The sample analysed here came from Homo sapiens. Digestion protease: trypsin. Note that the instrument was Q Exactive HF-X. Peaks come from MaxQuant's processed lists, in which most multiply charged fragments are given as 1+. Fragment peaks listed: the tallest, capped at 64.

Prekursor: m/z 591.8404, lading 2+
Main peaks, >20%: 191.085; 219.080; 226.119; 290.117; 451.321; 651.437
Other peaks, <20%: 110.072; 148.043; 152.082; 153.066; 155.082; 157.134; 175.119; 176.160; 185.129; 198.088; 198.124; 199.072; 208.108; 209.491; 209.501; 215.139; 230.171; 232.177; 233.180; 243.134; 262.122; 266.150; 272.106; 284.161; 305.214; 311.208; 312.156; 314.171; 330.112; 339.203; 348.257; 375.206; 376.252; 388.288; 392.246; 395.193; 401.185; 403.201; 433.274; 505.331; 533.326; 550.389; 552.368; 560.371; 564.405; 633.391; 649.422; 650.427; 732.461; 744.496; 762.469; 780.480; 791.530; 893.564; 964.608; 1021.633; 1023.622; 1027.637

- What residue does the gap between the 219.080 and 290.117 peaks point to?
  Gap: 71.037 | Match: alanine (A) | Residue mass: 71.037

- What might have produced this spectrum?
  - M[Oxidation]AALESLK[TMTpro], probability 0.99

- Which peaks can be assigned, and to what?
  451.321 y1
564.405 y2
651.437 y3
780.480 y4
893.564 y5
964.608 y6
219.080 b2
290.117 b3
403.201 b4
762.469 y4-H2O
155.082 b2-CH4SO
226.119 b3-CH4SO
272.106 b3-H2O
339.203 b4-CH4SO
191.085 a2
262.122 a3
375.206 a4
157.134 internal-AL-CO
185.129 internal-AL
215.139 internal-LE-CO
243.134 internal-LE
314.171 internal-ALE
305.214 intact tag

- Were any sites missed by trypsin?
  It has none.

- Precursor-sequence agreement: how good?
  The expected m/z is 591.8398, making the error +1.0 ppm.

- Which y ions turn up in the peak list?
  y1, y2, y3, y4, y5 and y6.

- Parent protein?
  Myomesin-1 (MYOM1, P52179), residues 1672 to 1679.